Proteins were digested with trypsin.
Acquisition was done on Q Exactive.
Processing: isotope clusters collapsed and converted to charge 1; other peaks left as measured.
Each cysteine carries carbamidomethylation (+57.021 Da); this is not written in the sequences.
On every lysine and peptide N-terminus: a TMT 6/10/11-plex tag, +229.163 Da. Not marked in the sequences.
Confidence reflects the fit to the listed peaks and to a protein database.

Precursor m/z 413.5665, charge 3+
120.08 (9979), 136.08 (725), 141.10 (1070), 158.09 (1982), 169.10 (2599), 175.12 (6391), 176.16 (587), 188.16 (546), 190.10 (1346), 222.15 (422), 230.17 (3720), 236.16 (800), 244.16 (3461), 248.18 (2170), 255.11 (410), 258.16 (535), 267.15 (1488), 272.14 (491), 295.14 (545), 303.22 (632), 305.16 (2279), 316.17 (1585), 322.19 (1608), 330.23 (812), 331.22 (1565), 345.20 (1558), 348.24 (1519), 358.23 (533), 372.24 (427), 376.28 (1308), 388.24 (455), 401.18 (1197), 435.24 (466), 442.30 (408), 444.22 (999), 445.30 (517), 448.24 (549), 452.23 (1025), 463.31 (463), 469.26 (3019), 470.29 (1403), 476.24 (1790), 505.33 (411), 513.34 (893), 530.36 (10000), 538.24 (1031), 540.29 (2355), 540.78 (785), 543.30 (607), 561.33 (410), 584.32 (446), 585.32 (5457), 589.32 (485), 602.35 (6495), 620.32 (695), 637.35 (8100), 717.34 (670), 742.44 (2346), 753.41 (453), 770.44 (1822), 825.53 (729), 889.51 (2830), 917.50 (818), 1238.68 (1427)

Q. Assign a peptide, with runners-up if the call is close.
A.
1) TRDPAFFR - 99%

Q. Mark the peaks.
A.
y1: 175.12
y2: 322.19
y3: 469.26
y4: 540.29
y5: 637.35
b1: 331.22
b2 2+: 244.16
b3: 602.35
b5: 770.44
b6: 917.50
y1-NH3: 158.09
y2-NH3: 305.16
y3-NH3: 452.23
y5-NH3: 620.32
b2-NH3: 470.29
b3-NH3: 585.32
b5-NH3: 753.41
a1: 303.22
a5: 742.44
a6: 889.51
parent: 1238.68
internal PA-CO: 141.10
internal PA: 169.10
internal FF-CO: 267.15
internal RD: 272.14
internal FF: 295.14
internal PAF: 316.17
immonium F: 120.08
intact tag: 230.17

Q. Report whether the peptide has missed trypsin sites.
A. The number of missed sites is 1: after R2.

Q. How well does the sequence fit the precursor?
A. The theoretical m/z is 413.5663, which gives an error of +0.5 ppm.

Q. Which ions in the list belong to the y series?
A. y1, y2, y3, y4 and y5.